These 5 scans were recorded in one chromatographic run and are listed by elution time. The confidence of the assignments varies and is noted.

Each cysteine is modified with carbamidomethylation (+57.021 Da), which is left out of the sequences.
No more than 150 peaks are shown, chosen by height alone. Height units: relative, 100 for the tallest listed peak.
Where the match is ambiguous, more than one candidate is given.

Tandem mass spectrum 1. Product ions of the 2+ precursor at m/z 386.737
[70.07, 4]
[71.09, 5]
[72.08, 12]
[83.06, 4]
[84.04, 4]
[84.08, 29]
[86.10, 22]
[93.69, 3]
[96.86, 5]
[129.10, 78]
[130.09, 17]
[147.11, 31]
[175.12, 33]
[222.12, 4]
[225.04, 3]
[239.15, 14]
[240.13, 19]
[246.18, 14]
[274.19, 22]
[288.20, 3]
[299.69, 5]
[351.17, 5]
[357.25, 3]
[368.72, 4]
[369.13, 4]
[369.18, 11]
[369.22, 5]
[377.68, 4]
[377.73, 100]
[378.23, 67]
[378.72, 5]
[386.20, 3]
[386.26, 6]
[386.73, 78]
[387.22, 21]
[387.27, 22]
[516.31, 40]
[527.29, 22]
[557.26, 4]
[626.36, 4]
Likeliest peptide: KQAQAVK (prob. 40%)
Marked peaks:
72.08: V immonium
84.04: Q-NH3 immonium
84.08: K-NH3 immonium
129.10: y1-H2O
130.09: y1-NH3
147.11: y1
239.15: b2-H2O
240.13: b2-NH3
246.18: y2
377.73: precursor-H2O++
378.23: precursor-NH3++
378.72: precursor-NH3++ 13C
386.73: precursor++
516.31: y5
527.29: b5
626.36: b6

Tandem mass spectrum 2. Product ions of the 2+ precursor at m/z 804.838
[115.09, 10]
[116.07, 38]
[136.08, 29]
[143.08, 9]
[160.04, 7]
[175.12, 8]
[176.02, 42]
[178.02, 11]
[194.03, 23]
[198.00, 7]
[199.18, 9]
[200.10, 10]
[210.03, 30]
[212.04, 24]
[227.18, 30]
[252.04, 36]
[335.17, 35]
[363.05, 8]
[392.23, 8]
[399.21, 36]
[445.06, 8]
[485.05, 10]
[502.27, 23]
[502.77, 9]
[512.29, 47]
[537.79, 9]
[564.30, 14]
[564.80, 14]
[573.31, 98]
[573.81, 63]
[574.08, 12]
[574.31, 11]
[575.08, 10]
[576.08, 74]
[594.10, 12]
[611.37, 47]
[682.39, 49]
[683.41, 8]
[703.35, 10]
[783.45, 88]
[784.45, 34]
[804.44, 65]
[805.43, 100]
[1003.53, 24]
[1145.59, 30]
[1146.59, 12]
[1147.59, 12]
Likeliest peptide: unidentified

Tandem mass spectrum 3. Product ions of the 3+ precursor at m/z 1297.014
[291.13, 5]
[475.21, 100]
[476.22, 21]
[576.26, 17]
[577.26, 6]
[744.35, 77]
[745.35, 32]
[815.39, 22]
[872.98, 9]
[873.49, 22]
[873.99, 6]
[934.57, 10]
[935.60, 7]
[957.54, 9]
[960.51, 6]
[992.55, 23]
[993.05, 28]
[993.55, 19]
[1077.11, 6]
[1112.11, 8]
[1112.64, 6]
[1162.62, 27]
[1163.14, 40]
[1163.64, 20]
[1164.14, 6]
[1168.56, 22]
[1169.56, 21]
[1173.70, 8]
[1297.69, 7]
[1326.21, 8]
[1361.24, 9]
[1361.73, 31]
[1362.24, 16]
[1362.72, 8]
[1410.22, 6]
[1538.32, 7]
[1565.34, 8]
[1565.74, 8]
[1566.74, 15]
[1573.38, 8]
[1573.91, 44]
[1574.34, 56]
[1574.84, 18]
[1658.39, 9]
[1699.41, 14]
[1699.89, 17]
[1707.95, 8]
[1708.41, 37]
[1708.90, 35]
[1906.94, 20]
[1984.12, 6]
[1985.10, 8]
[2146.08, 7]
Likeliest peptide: no confident match

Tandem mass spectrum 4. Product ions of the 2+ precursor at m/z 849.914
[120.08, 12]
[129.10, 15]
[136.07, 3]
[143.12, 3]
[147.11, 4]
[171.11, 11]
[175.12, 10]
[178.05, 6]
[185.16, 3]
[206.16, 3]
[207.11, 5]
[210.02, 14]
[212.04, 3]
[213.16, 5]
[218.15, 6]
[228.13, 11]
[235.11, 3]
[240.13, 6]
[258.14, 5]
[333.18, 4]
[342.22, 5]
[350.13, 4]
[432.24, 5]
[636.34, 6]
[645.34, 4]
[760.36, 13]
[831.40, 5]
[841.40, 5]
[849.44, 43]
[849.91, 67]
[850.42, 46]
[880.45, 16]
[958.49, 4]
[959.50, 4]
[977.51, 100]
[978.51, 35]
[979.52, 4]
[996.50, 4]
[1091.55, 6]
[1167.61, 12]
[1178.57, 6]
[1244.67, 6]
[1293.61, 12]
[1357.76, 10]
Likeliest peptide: no confident match
Seems to contain ions of: VASFDSNPPFGFVDAK, 2+, precursor 849.41. Ions: y1 147.11, b2 171.11, y2 218.15, b3 258.14, y3 333.18, y4 432.24, y6 636.34, y8 880.45, y9 977.51, y10 1091.55, y12 1293.61

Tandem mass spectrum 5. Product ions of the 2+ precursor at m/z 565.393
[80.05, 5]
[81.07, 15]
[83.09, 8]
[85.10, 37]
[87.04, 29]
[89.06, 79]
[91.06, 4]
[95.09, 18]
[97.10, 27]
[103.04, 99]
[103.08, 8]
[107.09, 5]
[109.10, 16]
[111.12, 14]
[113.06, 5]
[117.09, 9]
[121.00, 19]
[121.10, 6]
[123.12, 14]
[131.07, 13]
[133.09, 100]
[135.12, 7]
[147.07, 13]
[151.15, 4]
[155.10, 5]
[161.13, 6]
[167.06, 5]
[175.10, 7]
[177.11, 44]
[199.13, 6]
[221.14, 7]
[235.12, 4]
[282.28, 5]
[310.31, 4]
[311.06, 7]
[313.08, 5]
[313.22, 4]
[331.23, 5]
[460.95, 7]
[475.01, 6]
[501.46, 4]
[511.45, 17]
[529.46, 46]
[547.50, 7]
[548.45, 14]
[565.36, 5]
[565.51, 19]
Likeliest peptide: not identified

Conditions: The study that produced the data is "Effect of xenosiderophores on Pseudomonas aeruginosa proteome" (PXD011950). The specimen is from Pseudomonas aeruginosa PAO1. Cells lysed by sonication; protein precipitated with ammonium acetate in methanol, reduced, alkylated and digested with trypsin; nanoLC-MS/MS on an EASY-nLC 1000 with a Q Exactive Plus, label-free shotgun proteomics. Conditions of this sample: strain: PAO1; material: cell lysate; medium: iron-starvation medium. Digested with trypsin.